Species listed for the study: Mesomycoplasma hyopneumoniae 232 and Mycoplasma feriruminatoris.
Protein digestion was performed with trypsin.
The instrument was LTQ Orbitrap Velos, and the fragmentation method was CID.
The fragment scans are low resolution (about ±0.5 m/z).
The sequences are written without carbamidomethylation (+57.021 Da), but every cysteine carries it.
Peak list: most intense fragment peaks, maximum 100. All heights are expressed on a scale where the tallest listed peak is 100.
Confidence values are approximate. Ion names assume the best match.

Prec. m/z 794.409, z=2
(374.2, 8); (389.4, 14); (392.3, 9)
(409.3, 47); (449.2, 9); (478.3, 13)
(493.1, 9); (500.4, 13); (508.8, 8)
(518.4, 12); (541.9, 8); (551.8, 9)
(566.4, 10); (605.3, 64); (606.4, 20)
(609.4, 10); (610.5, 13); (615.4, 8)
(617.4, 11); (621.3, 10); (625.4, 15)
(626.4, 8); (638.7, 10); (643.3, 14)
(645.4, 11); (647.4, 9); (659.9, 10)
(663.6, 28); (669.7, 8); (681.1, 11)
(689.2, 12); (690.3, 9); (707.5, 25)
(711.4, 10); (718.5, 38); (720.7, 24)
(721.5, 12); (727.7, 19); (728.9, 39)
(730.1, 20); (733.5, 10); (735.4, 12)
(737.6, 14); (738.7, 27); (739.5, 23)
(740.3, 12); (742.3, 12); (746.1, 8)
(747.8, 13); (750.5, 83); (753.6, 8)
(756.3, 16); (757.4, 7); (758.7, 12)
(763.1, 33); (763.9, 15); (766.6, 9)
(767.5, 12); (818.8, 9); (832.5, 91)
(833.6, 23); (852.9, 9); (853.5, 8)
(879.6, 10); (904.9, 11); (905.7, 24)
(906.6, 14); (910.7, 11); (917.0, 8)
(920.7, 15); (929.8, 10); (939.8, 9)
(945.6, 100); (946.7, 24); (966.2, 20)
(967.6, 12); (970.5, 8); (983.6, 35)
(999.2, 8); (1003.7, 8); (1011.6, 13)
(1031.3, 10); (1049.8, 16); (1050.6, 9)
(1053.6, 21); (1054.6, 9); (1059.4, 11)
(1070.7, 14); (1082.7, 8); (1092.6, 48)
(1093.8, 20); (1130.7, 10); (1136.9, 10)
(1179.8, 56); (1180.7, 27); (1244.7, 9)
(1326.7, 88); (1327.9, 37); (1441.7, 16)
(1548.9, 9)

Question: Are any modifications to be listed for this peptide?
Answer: No modification to report.

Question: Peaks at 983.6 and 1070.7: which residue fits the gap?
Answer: The gap equals 87.1 and corresponds to serine (S), which has a residue mass of 87.0.

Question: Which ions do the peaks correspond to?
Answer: {"389.4": "y3+", "392.3": "b3-NH3+", "409.3": "b3+", "478.3": "b4-H2O+", "500.4": "y4-H2O+", "518.4": "y4+", "605.3": "y5+", "606.4": "y5+ iso1", "615.4": "a5+", "625.4": "b5-H2O+", "643.3": "b5+", "718.5": "y6+", "737.6": "y12++", "832.5": "y7+", "833.6": "y7+ iso1", "853.5": "b7-NH3+", "945.6": "y8+", "946.7": "y8+ iso1", "983.6": "b8+", "1053.6": "b9-NH3+", "1054.6": "b9-NH3+ iso1", "1070.7": "b9+", "1092.6": "y9+", "1093.8": "y9+ iso1", "1179.8": "y10+", "1180.7": "y10+ iso1", "1326.7": "y11+", "1327.9": "y11+ iso1", "1441.7": "b12+"}

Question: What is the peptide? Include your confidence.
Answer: NFFSFLNISEIEK
Estimated confidence: almost certain
Lower-ranked matches: nothing close

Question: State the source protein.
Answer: Oligopeptide transport system permease protein (oppF, Q600F7, Mesomycoplasma hyopneumoniae), residues 352 to 364.

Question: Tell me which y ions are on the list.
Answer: y3, y4, y5, y6, y7, y8, y9, y10, y11 and y12.